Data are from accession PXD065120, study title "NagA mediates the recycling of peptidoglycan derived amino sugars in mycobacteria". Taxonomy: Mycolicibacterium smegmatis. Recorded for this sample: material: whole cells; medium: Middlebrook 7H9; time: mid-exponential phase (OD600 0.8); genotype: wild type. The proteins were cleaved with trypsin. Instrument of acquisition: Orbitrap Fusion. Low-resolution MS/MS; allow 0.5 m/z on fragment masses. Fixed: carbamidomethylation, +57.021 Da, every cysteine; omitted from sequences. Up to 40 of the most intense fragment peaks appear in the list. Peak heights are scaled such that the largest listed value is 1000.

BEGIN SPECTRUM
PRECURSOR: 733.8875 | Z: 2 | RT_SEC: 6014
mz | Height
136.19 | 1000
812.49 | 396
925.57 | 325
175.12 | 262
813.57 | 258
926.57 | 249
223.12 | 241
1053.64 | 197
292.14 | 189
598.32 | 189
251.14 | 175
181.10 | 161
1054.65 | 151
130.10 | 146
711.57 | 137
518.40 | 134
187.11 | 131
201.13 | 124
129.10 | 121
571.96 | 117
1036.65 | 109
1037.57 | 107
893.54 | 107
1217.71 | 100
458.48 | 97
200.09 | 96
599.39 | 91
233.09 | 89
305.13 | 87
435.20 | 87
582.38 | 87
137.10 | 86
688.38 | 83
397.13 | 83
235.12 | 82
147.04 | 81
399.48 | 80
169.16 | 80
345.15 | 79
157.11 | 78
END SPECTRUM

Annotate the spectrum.
ion	m/z
y1 +R	175.12
y3 +IF	435.20
y4 +Y	598.32
y5 +I	711.57
y6 +T	812.49
y7 +L	925.57
y8 +Q	1053.64
b2 +YS	251.14
y1-H2O	157.11
y2-NH3	305.13
y8-NH3	1036.65
y8-H2O++	518.40
b2-H2O	233.09
b3-NH3	397.13
a2	223.12
y4 isotope	599.39
y6 isotope	813.57
y8 isotope	1054.65

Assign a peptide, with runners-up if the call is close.
YSYQLTIYIFR
ID confidence: 0.99

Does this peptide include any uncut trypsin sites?
The peptide contains none.

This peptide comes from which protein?
PapA3 (papA3, Q2M5K5), residues 482 to 492 (not unique: other genes encoding it, 1).

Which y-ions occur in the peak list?
y1, y3, y4, y5, y6, y7 and y8.

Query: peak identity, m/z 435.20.
m/z 435.20 is assigned as y3, that is, the last 3 residues (IFR), charge 1+.